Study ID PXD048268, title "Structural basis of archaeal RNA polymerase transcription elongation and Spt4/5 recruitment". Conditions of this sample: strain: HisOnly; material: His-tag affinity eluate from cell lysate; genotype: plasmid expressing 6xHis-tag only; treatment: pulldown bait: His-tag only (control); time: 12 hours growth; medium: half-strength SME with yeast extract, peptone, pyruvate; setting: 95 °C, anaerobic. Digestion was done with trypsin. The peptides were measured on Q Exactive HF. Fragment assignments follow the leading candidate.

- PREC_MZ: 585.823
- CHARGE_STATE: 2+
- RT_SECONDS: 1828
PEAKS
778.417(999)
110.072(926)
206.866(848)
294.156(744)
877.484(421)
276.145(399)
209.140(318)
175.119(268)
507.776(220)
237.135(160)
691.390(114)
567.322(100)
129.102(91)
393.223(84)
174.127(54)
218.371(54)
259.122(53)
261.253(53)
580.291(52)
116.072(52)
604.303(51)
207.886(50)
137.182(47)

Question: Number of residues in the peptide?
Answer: Residues: 11.

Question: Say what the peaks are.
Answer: [(175.119, "y1"), (691.390, "y6"), (778.417, "y7"), (877.484, "y8"), (507.776, "y9²⁺"), (294.156, "b3"), (393.223, "b4"), (276.145, "b3-H2O"), (129.102, "a2"), (209.140, "internal-VH-CO"), (237.135, "internal-VH"), (110.072, "Imm-H")]

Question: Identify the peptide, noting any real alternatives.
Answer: GVHVSFANALR (confidence 0.99)

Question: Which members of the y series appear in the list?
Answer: y1, y6, y7, y8 and y9.

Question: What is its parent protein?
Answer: DNA-directed RNA polymerase subunit Rpo3 (rpo3, Q8U0E4), residues 22 to 32.